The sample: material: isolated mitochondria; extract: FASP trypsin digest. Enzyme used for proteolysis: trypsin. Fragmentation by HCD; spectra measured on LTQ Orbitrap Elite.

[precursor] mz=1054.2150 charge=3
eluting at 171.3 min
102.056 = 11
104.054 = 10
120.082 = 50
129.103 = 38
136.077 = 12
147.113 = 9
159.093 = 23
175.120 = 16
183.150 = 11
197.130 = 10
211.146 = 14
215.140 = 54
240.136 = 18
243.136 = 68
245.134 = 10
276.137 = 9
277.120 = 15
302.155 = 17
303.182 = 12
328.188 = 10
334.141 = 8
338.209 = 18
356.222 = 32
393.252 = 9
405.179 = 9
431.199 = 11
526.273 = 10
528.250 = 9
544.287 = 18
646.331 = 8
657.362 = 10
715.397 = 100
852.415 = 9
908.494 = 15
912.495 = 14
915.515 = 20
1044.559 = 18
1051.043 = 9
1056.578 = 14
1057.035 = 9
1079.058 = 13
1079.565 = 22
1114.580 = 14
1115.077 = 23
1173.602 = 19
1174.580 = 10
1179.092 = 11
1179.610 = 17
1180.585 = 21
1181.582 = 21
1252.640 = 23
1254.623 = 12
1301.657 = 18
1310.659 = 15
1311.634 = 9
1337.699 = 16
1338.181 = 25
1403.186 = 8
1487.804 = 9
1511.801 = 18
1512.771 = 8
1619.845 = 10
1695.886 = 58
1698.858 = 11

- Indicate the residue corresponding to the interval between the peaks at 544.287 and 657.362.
  Peak-to-peak difference 113.075; matches leucine or isoleucine (L/I), residue mass 113.084.

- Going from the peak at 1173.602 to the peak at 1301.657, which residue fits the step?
  The residue matching the gap of 128.055 is glutamine (Q), residue mass 128.059.

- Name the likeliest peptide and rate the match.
  ELLMGIFEAGFEKPSPIQEESIPMALAGR
Confidence: 0.99

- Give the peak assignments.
  715.397: y7, 243.136: b2, 1695.886: y16, 215.140: a2, 120.082: imm. F, 356.222: b3, 1252.640: y23 2+, 1115.077: y21 2+ 13C, 1079.565: y20 2+ 13C, 915.515: y9, 1173.602: y11, 1044.559: y10, 1511.801: y14, 544.287: b5, 338.209: b3-H2O, 1301.657: y12, 302.155: internal-LMG, 175.120: y1, 1337.699: y25 2+, 277.120: internal-FE, 1114.580: y21 2+, 211.146: internal-PI, 912.495: y17 2+, 1079.058: y20 2+, 303.182: y3, 183.150: internal-PI-CO, 1179.092: y22 2+, 102.056: a1, 657.362: b6, 526.273: b5-H2O, 245.134: internal-LM, 104.054: imm. M, 405.179: internal-FEAG, 276.137: internal-AGF, 334.141: internal-GFE

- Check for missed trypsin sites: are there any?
  None were missed.

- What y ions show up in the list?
  y1, y3, y7, y9, y10, y11, y12, y14, y16, y17, y20, y21, y22, y23 and y25.

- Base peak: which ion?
  Peak m/z 715.397 -> y7: the last 7 residues (PMALAGR), charge 1+.

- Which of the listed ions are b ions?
  b2, b3, b5 and b6.